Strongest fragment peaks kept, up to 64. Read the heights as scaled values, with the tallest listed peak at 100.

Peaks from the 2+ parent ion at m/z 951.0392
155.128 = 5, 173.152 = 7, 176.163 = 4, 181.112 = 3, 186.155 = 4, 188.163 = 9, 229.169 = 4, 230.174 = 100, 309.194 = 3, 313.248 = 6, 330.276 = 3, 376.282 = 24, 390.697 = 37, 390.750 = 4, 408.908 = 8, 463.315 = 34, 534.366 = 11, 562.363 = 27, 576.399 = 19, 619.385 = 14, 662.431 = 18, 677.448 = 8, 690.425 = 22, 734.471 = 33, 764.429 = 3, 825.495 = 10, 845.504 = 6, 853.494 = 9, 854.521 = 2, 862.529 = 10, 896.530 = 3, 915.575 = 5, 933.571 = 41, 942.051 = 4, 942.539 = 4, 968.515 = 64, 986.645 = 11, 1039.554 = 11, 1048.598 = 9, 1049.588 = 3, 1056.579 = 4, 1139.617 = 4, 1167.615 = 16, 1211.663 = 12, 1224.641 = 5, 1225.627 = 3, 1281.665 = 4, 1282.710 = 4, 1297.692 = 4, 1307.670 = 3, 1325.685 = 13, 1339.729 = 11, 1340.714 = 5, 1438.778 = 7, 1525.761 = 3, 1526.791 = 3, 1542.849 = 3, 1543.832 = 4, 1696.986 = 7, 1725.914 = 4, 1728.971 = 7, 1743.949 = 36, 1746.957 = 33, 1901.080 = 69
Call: GFK(+229.16)GAYDAQGTLSK(+229.16)
P(correct): 0.90
Modified residues: a TMT 6/10/11-plex tag on K3 and a TMT 6/10/11-plex tag on K14
Formula: C80[13C]8H139N19[15N]2O25
Calculated mass: 1900.0460 Da
Mass error: +9.4 ppm
Share of listed intensity explained: 73%
Bonds covered: 12 of 13
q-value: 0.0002
Fragment ions: {"intact tag": 230.17, "y1": 376.28, "y2": 463.32, "a3": 534.37, "b3": 562.36, "y3": 576.40, "b4": 619.39, "a5": 662.43, "y4": 677.45, "b5": 690.43, "y5": 734.47, "a6": 825.50, "y6-NH3": 845.50, "b6": 853.49, "y6": 862.53, "y7": 933.57, "p-NH3++": 942.54, "b7": 968.52, "b8": 1039.55, "y8": 1048.60, "a9": 1139.62, "b9": 1167.62, "y9": 1211.66, "b10": 1224.64, "y10": 1282.71, "a11": 1297.69, "b11-H2O": 1307.67, "b11": 1325.69, "y11": 1339.73, "b12": 1438.78, "y12": 1696.99, "p": 1901.08}

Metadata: Material from Mus musculus was analysed. The sample: material: brain myelin; mixed conditions: wild type and FA2H knockout at 6, 13 and 17 months. Proteolytic enzyme: trypsin. Analysis was carried out on LTQ Orbitrap Velos. The peak lists were processed by MaxQuant, which moves fragments of known charge to their 1+ m/z.